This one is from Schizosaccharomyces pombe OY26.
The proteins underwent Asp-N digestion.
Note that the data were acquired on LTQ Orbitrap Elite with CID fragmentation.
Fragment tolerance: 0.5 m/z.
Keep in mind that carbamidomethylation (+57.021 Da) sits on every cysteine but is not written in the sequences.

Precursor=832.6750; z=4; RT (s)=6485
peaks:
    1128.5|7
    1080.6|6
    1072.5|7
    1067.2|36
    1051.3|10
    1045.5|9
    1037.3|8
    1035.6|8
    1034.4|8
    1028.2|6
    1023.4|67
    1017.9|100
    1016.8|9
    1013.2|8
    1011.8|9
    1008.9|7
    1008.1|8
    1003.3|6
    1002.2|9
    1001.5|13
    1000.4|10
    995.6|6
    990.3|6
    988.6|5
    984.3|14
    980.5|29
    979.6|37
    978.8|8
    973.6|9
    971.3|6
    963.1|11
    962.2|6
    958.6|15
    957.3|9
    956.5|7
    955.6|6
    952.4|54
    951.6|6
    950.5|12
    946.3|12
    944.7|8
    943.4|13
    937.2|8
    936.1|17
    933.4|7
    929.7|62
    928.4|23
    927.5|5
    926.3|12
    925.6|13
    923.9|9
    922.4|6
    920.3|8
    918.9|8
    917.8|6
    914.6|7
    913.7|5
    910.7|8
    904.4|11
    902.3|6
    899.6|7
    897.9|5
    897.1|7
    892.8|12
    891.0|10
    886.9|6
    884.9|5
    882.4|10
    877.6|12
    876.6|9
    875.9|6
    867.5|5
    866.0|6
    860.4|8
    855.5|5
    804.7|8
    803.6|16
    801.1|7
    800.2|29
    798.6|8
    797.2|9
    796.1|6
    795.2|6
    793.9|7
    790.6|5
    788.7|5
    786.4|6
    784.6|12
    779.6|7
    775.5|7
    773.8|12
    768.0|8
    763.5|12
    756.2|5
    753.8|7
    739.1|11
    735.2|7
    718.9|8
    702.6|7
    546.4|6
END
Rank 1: DFEYQMEIAKKLTCAAVAIKRAEDAPVM[Oxidation]I
ID confidence: 90%
Runners-up: DFEYQM[Oxidation]EIAKKLTCAAVAIKRAEDAPVMI [5%]
Localization is not certain.
Modifications: oxidation on M28
Elemental formula: C146H239N37O45S3
Calculated mass: 3326.6713 Da
Precursor mass error: -0.1 ppm
Cleavages seen: 5 of 28
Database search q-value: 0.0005
Species: Schizosaccharomyces pombe
Order not shown by the fragments: D1-E3, Y4-E7, I8-A16, V17-A18, I19-D24, A25-I29
Peak labels for the leading candidate: y26+++ at 979.6; b7+ at 943.4; b16++ at 950.5; b18++ at 1035.6; y5+ at 546.4